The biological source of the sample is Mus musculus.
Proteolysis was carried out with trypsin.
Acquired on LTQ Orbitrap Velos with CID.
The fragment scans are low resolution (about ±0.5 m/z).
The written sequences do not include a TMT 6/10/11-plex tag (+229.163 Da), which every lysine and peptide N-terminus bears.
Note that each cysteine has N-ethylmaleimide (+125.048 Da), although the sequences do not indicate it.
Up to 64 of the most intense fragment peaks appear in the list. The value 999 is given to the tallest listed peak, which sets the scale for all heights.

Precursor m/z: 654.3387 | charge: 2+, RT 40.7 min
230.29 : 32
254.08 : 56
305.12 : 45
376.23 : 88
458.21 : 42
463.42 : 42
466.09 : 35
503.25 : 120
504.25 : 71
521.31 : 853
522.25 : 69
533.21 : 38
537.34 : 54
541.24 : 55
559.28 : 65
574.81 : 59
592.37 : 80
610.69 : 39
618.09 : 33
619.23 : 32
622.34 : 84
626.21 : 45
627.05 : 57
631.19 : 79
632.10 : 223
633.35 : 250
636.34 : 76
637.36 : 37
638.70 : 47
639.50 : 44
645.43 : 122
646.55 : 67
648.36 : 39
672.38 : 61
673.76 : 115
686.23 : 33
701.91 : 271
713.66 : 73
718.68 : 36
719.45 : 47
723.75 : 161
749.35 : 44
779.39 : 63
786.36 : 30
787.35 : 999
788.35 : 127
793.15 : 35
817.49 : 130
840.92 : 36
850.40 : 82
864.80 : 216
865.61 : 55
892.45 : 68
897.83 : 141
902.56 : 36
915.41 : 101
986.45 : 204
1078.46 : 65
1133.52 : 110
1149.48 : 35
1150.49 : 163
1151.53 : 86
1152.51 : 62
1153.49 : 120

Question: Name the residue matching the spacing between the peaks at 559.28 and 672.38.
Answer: A residue mass of 113.08, that of leucine or isoleucine (L/I), matches the observed gap of 113.10.

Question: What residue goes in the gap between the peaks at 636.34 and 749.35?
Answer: gap=113.01; residue=leucine or isoleucine (L/I); residue mass=113.08

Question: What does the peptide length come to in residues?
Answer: Residue count: 8.

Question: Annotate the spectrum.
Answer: 787.35 b4; 521.31 y4; 986.45 b6; 788.35 b4 isotope; 645.43 precursor-H2O++; 503.25 y4-H2O; 1133.52 b7; 915.41 b5; 376.23 y3-NH3; 850.40 y7; 636.34 y5; 522.25 y4 isotope; 559.28 b2; 672.38 b3; 541.24 b2-H2O; 305.12 y2-NH3; 749.35 y6; 458.21 b1; 637.36 y5 isotope

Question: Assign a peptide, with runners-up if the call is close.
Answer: CTLDQAFR, 0.99